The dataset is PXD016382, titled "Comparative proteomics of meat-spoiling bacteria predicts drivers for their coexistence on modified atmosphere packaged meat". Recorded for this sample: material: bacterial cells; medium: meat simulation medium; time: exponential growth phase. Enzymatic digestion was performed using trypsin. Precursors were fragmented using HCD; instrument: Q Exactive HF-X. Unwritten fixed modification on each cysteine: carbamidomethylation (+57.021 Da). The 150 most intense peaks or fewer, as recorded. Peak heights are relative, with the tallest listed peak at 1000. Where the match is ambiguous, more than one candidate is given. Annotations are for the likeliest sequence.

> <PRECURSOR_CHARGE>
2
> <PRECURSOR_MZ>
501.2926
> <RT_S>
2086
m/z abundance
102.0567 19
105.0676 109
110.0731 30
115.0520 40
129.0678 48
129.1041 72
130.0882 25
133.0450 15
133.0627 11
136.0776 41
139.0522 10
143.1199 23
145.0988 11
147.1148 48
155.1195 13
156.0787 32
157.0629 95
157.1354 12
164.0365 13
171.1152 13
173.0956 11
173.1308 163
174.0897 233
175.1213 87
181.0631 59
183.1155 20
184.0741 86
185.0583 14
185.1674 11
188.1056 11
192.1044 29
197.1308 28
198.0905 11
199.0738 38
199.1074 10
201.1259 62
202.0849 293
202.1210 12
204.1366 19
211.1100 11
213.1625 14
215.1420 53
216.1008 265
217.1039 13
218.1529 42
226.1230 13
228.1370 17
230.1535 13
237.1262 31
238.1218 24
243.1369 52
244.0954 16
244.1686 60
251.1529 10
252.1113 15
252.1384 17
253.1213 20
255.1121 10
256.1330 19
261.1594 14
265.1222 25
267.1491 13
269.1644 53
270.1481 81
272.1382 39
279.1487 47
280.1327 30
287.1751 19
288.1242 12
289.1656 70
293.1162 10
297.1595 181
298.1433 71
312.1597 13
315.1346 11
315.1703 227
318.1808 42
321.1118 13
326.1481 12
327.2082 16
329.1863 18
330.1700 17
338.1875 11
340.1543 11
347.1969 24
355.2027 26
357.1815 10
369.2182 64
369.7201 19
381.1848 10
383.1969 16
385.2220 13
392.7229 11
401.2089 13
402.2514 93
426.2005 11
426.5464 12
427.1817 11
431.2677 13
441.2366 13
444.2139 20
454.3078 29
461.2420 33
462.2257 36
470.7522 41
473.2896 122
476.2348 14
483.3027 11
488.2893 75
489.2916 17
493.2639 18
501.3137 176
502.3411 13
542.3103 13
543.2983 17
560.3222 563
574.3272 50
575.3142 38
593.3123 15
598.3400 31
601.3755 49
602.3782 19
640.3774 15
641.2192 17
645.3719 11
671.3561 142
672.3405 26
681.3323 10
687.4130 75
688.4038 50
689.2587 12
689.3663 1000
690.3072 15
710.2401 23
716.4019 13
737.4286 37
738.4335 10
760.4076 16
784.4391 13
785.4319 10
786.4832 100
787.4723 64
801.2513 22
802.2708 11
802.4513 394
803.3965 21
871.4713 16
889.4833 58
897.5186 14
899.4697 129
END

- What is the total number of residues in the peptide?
  9 amino acid residues.

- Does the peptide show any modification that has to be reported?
  No.

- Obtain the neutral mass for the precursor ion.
  Applying (m/z − 1.00728) × 2 yields 1000.571 Da.

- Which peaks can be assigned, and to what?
  y1 +K 147.1148; y2 +A 218.1529; y3 +E 347.1969; y4 +N 461.2420; y5 +L 574.3272; y6 +L 687.4130; y7 +V 786.4832; b2 +SQ 216.1008; b3 +V 315.1703; y1-H2O 129.1041; y1-NH3 130.0882; y2-NH3 201.1259; y3-H2O 329.1863; y3-NH3 330.1700; y4-NH3 444.2139; y8-NH3 897.5186; b2-H2O 198.0905; b2-NH3 199.0738; b3-H2O 297.1595; b3-NH3 298.1433; a2 188.1056; a3 287.1751; immonium E 102.0567; b2 13C 217.1039

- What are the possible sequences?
  SQVLLNEAK
Match probability: 0.99

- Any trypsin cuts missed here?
  There are none.